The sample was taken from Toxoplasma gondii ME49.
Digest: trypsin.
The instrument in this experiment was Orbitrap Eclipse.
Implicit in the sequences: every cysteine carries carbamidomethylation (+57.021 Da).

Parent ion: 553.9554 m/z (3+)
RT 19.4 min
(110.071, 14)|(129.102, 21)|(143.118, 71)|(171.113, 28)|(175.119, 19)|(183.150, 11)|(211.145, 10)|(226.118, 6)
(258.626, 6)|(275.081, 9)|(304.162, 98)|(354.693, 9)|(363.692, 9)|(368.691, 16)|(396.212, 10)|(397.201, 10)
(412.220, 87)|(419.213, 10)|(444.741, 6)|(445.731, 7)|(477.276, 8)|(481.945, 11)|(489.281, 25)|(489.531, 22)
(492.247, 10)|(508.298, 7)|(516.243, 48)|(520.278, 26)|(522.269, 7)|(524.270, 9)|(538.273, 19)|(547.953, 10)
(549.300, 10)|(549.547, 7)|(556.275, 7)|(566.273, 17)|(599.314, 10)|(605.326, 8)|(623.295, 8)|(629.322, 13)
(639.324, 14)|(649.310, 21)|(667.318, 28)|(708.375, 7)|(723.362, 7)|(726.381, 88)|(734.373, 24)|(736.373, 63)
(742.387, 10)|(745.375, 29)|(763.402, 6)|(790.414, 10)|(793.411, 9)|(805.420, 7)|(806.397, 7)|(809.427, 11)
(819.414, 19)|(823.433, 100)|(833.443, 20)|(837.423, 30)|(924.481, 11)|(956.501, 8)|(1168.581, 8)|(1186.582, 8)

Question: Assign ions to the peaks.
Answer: 175.12 is y1 +R; 304.16 is y2 +E; 516.24 is y4 +PD; 258.63 is y4^2; 629.32 is y5 +L; 726.38 is y6 +P; 363.69 is y6^2; 823.43 is y7 +P; 412.22 is y7^2; 924.48 is y8 +T; 745.38 is y14^2; 171.11 is b2 +AV; 599.31 is b7; 736.37 is b8 +H; 368.69 is b8^2; 837.42 is b9 +T; 419.21 is b9^2; 708.38 is y6-H2O; 354.69 is y6-H2O^2; 805.42 is y7-H2O; 806.40 is y7-NH3; 522.27 is y9-H2O^2; 819.41 is b9-H2O; 734.37 is b15-H2O^2; 143.12 is a2; 809.43 is a9; 547.95 is prec-H2O^3; 183.15 is int(PL-CO); 211.15 is int(PL); 520.28 is int(PPLPD); 110.07 is imm(H)

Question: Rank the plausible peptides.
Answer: AVGGKGEHTPPLPDER
Confidence in the match: very strong

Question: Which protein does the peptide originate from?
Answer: Dense granule protein 2 (GRA2, P13404), residues 48 to 63; the same sequence is also encoded elsewhere (other genes: 1).

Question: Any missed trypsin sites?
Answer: Total missed: 1 (after K5).

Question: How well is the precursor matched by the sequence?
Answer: Compared with the calculated m/z (553.9532), the error amounts to +4.1 ppm.

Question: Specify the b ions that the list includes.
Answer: b2, b7, b8 and b9.